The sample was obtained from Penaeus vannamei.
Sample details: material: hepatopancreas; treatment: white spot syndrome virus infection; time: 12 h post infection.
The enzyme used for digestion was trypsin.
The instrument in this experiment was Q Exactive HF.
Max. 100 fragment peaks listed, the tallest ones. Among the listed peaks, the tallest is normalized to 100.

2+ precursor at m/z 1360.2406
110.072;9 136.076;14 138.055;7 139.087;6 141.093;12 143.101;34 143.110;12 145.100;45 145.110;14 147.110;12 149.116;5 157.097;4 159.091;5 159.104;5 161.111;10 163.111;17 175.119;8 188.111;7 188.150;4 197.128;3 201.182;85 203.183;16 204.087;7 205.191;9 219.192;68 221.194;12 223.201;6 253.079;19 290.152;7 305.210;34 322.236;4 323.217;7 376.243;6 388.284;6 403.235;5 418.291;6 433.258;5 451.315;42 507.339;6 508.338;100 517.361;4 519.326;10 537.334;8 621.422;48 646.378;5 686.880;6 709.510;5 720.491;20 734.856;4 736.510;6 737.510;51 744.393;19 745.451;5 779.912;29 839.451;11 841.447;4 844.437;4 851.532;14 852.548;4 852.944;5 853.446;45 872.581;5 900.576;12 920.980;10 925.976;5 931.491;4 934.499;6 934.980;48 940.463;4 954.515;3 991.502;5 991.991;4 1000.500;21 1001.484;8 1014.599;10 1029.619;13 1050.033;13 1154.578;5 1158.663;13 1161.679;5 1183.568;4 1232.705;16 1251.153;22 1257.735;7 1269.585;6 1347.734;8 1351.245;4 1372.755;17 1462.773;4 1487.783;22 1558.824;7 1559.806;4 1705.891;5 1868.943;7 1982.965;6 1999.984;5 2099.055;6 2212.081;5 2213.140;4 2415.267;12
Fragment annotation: [(451.315, "y1"), (508.338, "y2"), (621.422, "y3"), (720.491, "y4"), (851.532, "y5"), (1014.599, "y6"), (1161.679, "y7"), (1232.705, "y8"), (1347.734, "y9"), (1462.773, "y10"), (1982.965, "y14"), (991.991, "y14^2"), (737.510, "b1"), (900.576, "b2"), (1029.619, "b3"), (1158.663, "b4"), (1257.735, "b5"), (1372.755, "b6"), (1487.783, "b7"), (744.393, "b7^2"), (1558.824, "b8"), (779.912, "b8^2"), (1705.891, "b9"), (853.446, "b9^2"), (1868.943, "b10"), (934.980, "b10^2"), (1999.984, "b11"), (1000.500, "b11^2"), (2099.055, "b12"), (1050.033, "b12^2"), (844.437, "b9-H2O^2"), (925.976, "b10-H2O^2"), (991.502, "b11-H2O^2"), (709.510, "a1"), (872.581, "a2"), (1351.245, "prec-H2O^2"), (136.076, "imm. Y")]
Proposed peptide: (itraq8)-K(itraq8)YEEVDDAFYMVIGK(itraq8) (very strong)
Chemical formula: C104[13C]21H195N26[15N]3O35S; Theoretical neutral mass: 2718.4707 Da; Mass error: -1.5 ppm; Explained intensity: 49%; Observed mass: 2718.467 Da